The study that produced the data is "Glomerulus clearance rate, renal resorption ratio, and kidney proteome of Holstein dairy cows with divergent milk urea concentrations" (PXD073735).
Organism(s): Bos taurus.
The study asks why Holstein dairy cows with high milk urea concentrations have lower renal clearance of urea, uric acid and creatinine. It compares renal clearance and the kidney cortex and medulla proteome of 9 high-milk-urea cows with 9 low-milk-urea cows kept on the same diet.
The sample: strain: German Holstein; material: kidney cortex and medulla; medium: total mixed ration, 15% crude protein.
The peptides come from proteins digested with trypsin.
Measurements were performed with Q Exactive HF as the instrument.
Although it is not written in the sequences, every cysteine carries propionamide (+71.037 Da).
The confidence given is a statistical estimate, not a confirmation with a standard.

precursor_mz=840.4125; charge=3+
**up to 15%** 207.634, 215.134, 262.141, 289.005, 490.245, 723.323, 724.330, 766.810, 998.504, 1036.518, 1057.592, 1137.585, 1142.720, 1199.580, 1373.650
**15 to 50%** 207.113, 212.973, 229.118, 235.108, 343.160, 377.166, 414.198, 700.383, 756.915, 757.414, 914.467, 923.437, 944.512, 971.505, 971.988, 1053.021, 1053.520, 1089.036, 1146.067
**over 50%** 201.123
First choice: DINAYN(+0.98)GEEPTEKLPFPIIDDK, 98%
PTMs: deamidation on N6
Molecular formula: C113H171N25O40
Calculated monoisotopic mass: 2518.2115 Da
Precursor error: +1.6 ppm
Backbone bonds with an ion: 12 of 21
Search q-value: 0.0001
Source protein: Peroxiredoxin-6 (PRDX6, O77834)
Position in protein: 85-106
Neutral mass: 2518.216 Da
Stretches of unproven order: D1-I2, G7-E9, P10-K13, P15-F16, P17-I18, D21-K22
Fragment ions: 201.123 a(2), 207.113 internal-AY-CO, 229.118 b(2), 235.108 internal-AY, 262.141 y(2), 343.160 b(3), 377.166 y(3), 414.198 b(4), 490.245 y(4), 700.383 y(6), 756.915 y(13)++, 757.414 y(13)++ isotope, 914.467 y(16)++, 944.512 y(8), 971.988 y(17)++, 1053.520 y(18)++, 1057.592 y(9), 1089.036 y(19)++, 1146.067 y(20)++